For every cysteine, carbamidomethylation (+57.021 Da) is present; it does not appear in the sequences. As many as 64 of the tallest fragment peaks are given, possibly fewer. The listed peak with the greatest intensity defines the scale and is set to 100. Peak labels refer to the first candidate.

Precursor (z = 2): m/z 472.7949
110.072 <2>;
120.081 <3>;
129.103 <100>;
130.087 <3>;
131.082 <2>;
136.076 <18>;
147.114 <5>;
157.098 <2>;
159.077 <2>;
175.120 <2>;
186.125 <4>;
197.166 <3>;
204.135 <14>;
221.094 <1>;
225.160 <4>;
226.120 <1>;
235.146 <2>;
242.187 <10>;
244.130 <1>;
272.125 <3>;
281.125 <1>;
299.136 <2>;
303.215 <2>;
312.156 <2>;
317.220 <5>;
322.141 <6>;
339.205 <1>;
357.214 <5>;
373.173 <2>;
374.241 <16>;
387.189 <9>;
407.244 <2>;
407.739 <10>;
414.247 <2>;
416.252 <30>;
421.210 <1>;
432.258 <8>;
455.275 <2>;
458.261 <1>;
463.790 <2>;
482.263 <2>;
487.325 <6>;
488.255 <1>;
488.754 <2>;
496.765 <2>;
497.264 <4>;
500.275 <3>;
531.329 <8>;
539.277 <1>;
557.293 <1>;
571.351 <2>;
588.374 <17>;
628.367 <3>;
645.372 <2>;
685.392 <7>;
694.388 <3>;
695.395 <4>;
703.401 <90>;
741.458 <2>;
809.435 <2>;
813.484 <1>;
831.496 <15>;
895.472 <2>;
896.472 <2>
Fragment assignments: 129.103 y1-H2O; 130.087 y1-NH3; 147.114 y1; 186.125 y2-H2O; 204.135 y2; 225.160 b2-NH3; 242.187 b2; 244.130 int KD; 317.220 y3; 339.205 b3-H2O; 357.214 b3; 374.241 y4; 387.189 int DTLG; 407.244 y8-H2O++; 407.739 y8-NH3++; 416.252 y8++; 458.261 b4; 463.790 p-H2O++; 487.325 y5; 571.351 b5; 588.374 y6; 628.367 b6; 685.392 y7-H2O; 703.401 y7; 741.458 b7; 813.484 y8-H2O; 831.496 y8
Candidate sequences:
#1 LKDTLGLGK: tentative
#2 LKDTLGIGK: tentative
Observed mass: 943.575 Da
Likely also present: TGYVPSNYVERK (3+, m/z 471.58): 159.077 b2; 303.215 y2; 322.141 b3; 421.210 b4; 432.258 y3; 531.329 y4; 694.388 y5; 895.472 y7

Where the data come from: The sample was prepared from Homo sapiens. Method used for fragmentation: HCD.